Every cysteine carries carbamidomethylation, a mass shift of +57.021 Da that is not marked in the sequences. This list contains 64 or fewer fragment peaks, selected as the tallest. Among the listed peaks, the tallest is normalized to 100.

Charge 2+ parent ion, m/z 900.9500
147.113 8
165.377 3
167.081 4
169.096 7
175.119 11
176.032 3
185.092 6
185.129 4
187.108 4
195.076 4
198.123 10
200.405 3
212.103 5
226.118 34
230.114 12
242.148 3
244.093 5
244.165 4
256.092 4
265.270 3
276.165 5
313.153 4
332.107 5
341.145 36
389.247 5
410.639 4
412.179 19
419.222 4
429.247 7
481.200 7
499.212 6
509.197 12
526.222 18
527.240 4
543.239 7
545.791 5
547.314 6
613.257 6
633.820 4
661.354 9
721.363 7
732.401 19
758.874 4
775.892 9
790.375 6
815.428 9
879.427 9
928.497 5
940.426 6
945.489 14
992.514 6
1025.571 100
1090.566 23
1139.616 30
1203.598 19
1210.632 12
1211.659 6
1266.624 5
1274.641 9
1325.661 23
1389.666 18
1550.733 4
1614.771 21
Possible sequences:
1) VSPQDANPLM[+15.9949]ANGTLTR (99%)
Mods: oxidation on M10; Formula: C74H125N23O27S; Calculated mass: 1799.8836 Da; Precursor mass error: +1.0 ppm; Explained intensity: 53%; From protein: Catenin delta-1 (CTNND1, O60716); Position in protein: 46-62; Protein's organism: Homo sapiens; Measured neutral mass: 1799.885 Da; Order not shown by the fragments: V1-S2, P3-Q4, N7-P8, G13-T14
Labelled peaks:
147.113 8 unassigned
165.377 3 unassigned
167.081 4 unassigned
169.096 7 b2-H2O+
175.119 11 y1+
176.032 3 unassigned
185.092 6 unassigned
185.129 4 unassigned
187.108 4 b2+
195.076 4 unassigned
198.123 10 unassigned
200.405 3 unassigned
212.103 5 unassigned
226.118 34 unassigned
230.114 12 unassigned
242.148 3 unassigned
244.093 5 unassigned
244.165 4 unassigned
256.092 4 unassigned
265.270 3 unassigned
276.165 5 y2+
313.153 4 unassigned
332.107 5 unassigned
341.145 36 int PQD
389.247 5 y3+
410.639 4 unassigned
412.179 19 int PQDA
419.222 4 unassigned
429.247 7 unassigned
481.200 7 unassigned
499.212 6 unassigned
509.197 12 unassigned
526.222 18 int PQDAN
527.240 4 b5+
543.239 7 unassigned
545.791 5 unassigned
547.314 6 y5+
613.257 6 unassigned
633.820 4 unassigned
661.354 9 y6+
721.363 7 unassigned
732.401 19 y7+
758.874 4 unassigned
775.892 9 unassigned
790.375 6 unassigned
815.428 9 y8-CH4SO+
879.427 9 y8+
928.497 5 unassigned
940.426 6 unassigned
945.489 14 unassigned
992.514 6 y9+
1025.571 100 y10-CH4SO+
1090.566 23 unassigned
1139.616 30 unassigned
1203.598 19 y11+
1210.632 12 unassigned
1211.659 6 unassigned
1266.624 5 unassigned
1274.641 9 y12+
1325.661 23 y13-CH4SO+
1389.666 18 y13+
1550.733 4 unassigned
1614.771 21 y15+

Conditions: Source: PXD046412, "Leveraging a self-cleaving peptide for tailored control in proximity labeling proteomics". The sample analysed here came from Homo sapiens. The sample: material: cells; extract: streptavidin pull-down of biotinylated proteins. The proteins had been digested by trypsin. The instrument used was Q Exactive HF. Charge deconvolution was applied to those fragments whose charge was readable.